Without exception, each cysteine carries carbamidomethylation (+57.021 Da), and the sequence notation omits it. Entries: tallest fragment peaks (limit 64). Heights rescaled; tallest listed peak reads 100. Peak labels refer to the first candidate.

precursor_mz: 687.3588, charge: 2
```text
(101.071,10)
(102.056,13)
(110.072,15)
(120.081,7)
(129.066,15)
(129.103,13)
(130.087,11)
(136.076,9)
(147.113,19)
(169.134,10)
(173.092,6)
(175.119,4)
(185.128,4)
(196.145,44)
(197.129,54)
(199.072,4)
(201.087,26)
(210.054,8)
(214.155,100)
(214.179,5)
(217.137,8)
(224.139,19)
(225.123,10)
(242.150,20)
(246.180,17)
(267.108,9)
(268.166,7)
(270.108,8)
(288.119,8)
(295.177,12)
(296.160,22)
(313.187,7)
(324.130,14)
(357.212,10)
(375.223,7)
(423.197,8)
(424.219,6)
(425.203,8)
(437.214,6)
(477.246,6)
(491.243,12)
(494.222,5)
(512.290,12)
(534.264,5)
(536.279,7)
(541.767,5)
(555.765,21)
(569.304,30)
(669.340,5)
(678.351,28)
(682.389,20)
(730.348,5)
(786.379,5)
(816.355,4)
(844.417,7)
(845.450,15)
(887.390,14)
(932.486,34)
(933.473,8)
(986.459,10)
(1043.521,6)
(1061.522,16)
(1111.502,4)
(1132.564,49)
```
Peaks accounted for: {"a1": 101.071, "immonium E": 102.056, "immonium H": 110.072, "y1-H2O": 129.103, "y1-NH3": 130.087, "immonium Y": 136.076, "y1": 147.113, "int AE-CO": 173.092, "int IA": 185.128, "int AE": 201.087, "a2": 214.155, "b2-H2O": 224.139, "b2-NH3": 225.123, "b2": 242.150, "y2": 246.180, "int HE": 267.108, "int AES-H2O": 270.108, "int AES": 288.119, "b3-H2O": 295.177, "b3-NH3": 296.160, "b3": 313.187, "int GHE": 324.130, "y3-H2O": 357.212, "y3": 375.223, "int GHEV": 423.197, "b4-H2O": 424.219, "b4-NH3": 425.203, "int LGHE": 437.214, "b9-H2O++": 491.243, "b10-H2O++": 555.765, "y5": 569.304, "precursor-H2O++": 678.351, "y6": 682.389, "b8-H2O": 844.417, "y7": 845.450, "y8": 932.486, "y9-H2O": 1043.521, "y9": 1061.522, "b10-NH3": 1111.502, "y10": 1132.564}
Putative peptide: QIAESYLGHEVK (0.99)
Modifications: none
Cleavages seen: 9 of 11
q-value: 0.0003
Source protein: Endoplasmic reticulum chaperone BiP homolog (hsp-4, P20163)
Location: 157-168
Order not shown by the fragments: Q1-I2, G8-H9

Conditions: The study covers Caenorhabditis elegans and Homo sapiens. The digestion used trypsin. The instrument was Q Exactive HF, and the fragmentation method was HCD.